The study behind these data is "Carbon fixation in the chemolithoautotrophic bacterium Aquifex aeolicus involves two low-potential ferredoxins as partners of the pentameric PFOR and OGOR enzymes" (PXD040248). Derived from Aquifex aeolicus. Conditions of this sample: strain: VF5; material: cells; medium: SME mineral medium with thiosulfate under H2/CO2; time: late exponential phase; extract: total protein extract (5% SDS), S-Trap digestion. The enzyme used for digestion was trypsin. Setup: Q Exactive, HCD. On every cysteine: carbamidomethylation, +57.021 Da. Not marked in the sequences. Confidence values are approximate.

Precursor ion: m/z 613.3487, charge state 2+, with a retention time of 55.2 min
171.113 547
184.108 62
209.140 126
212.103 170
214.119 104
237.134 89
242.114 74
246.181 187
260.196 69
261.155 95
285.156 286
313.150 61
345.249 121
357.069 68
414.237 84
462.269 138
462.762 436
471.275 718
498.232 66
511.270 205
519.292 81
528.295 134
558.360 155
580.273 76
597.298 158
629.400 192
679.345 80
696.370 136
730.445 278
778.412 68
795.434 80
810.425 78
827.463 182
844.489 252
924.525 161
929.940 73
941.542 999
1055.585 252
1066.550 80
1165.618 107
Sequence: AVNPNTANVVVK
Chance of being right: 99%
Mods: none | Molecular formula: C53H92N16O17 | Theoretical neutral mass: 1224.6826 Da | Error: +0.2 ppm | Intensity explained: 78% | Bond coverage: 8 of 11 | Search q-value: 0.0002 | Source protein: Uncharacterized protein aq_142 (aq_142, O66537) | Species: Aquifex aeolicus | Residues whose order the peaks leave open: A1-V2, N8-V9, V11-K12
Annotation: b2 = 171.113; int(NP-CO) = 184.108; int(NP) = 212.103; int(VN) = 214.119; y2 = 246.181; b3 = 285.156; int(PNT) = 313.150; y3 = 345.249; y8-NH3^2+ = 414.237; y9-H2O^2+ = 462.269; y9-NH3^2+ = 462.762; y9^2+ = 471.275; int(PNTAN) = 498.232; y10-H2O^2+ = 519.292; y10^2+ = 528.295; y5 = 558.360; b6-NH3 = 580.273; b6 = 597.298; y6 = 629.400; y7 = 730.445; y8-NH3 = 827.463; y8 = 844.489; y9 = 941.542; y10 = 1055.585